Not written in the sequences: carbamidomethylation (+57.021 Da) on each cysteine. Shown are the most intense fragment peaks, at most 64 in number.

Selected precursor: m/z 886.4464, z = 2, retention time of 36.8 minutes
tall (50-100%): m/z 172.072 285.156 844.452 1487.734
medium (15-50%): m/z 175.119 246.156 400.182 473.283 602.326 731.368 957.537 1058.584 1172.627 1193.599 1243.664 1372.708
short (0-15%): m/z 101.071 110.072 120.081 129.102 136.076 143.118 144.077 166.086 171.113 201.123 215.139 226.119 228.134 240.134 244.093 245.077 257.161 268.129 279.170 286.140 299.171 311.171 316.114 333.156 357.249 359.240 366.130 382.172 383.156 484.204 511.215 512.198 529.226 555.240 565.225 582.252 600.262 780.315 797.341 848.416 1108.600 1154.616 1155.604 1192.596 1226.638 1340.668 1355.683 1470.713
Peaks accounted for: 143.12 is int. GI-CO; 144.08 is a2; 171.11 is int. GI; 172.07 is b2; 175.12 is y1; 215.14 is int. TI; 228.13 is int. NI; 244.09 is int. EN; 245.08 is int. DQ(deam); 246.16 is y2; 257.16 is a3; 268.13 is b3-NH3; 285.16 is b3; 286.14 is int. GID; 299.17 is int. NIA; 316.11 is int. DQ(deam)A; 359.24 is y3; 382.17 is b4-H2O; 383.16 is b4-NH3; 400.18 is b4; 473.28 is y4; 511.22 is b5-H2O; 512.20 is b5-NH3; 529.23 is b5; 582.25 is b6-H2O; 600.26 is b6; 602.33 is y5; 731.37 is y6; 797.34 is b8-H2O; 844.45 is y7; 957.54 is y8; 1058.58 is y9; 1154.62 is y10-H2O; 1155.60 is y10-NH3; 1172.63 is y10; 1226.64 is y11-NH3; 1243.66 is y11; 1355.68 is y12-NH3; 1372.71 is y12; 1470.71 is y13-NH3; 1487.73 is y13
Potential peptides:
#1 NGIDQ(deam)ANTILEENIAR, probability 99%
Error: +1.9 ppm
Bond coverage: 14 of 15
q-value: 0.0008
From protein: DotC (dotC, A0A128XJK1)
Species: Legionella pneumophila
Precursor neutral mass: 1770.878 Da
Residues whose order the peaks leave open: N1-G2

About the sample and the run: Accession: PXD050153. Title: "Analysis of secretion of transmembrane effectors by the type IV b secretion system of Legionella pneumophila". The biological source of the sample is Legionella pneumophila. The sample was digested using trypsin. Fragment spectra were generated by HCD and measured on Q Exactive.